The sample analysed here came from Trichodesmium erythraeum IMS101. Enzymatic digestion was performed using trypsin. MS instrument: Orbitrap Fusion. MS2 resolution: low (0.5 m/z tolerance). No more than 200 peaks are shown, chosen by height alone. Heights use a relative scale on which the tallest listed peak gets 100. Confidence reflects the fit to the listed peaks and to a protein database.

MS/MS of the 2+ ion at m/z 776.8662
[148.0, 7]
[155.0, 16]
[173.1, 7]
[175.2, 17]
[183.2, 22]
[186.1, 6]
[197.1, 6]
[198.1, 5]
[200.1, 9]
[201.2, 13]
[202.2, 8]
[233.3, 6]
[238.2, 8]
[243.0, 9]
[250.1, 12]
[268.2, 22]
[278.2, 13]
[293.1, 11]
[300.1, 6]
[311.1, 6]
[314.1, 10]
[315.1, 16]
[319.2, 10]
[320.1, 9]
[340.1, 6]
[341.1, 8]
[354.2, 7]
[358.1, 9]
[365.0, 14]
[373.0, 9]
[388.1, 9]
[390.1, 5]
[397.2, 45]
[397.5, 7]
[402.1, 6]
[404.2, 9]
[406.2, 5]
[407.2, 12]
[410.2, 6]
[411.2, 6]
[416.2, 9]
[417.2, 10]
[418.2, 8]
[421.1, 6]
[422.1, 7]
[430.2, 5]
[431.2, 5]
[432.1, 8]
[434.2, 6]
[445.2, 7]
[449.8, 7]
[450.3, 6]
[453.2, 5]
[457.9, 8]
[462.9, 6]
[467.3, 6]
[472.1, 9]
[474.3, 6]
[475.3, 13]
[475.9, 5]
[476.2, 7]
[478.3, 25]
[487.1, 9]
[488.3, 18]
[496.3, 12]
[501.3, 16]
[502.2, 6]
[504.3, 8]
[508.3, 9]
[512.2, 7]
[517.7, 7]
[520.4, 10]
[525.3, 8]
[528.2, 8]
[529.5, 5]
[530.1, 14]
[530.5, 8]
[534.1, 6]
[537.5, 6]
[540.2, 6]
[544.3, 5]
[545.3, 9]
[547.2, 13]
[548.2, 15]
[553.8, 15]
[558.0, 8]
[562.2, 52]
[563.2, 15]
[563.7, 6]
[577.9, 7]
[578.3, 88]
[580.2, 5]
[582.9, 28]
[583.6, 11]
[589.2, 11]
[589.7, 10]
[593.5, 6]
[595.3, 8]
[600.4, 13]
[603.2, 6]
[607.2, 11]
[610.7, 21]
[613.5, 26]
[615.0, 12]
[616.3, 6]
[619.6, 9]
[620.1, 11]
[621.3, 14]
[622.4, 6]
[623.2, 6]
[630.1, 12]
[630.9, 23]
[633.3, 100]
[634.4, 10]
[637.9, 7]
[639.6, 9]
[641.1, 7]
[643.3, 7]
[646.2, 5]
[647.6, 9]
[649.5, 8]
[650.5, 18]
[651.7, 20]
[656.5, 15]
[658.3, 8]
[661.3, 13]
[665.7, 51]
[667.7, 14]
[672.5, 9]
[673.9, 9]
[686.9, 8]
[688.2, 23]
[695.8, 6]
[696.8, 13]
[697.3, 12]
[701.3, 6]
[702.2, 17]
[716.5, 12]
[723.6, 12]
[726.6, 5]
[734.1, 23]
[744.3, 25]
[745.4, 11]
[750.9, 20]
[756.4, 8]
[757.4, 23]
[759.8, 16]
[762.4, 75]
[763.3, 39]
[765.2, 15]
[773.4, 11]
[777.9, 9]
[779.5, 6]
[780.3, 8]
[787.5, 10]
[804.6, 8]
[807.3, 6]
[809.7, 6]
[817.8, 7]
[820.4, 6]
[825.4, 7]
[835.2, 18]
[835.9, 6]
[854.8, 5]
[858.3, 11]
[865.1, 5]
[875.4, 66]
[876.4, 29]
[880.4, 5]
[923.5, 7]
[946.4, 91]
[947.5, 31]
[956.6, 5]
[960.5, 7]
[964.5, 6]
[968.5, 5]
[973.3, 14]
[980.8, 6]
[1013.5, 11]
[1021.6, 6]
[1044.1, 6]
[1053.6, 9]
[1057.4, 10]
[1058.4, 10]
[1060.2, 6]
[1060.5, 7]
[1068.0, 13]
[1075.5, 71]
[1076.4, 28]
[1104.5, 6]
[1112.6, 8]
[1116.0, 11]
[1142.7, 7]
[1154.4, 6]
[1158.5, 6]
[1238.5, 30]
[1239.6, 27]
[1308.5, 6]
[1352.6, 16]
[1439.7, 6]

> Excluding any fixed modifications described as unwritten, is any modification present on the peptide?
The answer is no.

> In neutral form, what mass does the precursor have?
It is 1551.718 Da, since (m/z − 1.00728) × 2 gives that value.

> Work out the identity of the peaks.
- y1, 175.2
- y3, 418.2
- y4, 475.3
- y5, 562.2
- y6, 633.3
- y7, 762.4
- y8, 875.4
- y9, 946.4
- y10, 1075.5
- y11, 1238.5
- y12, 1352.6
- y13, 1439.7
- b2, 201.2
- b3, 315.1
- b4, 478.3
- b5, 607.2
- y6-17, 616.3
- y7-18, 744.3
- y10-18, 1057.4
- b2-18, 183.2
- b5-18, 589.2
- b6-17, 661.3
- b7-18, 773.4
- b10-18, 1060.5
- a2, 173.1
- a4, 450.3
- y5+i, 563.2
- y6+i, 634.4
- y7-18+i, 745.4
- y7+i, 763.3
- y8+i, 876.4
- y9+i, 947.5
- y10+i, 1076.4
- y11+i, 1239.6

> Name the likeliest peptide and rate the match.
ISNYEALEASGQDR
Chance of being right: 0.99
Alternatives: none close

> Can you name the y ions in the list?
y1, y3, y4, y5, y6, y7, y8, y9, y10, y11, y12 and y13.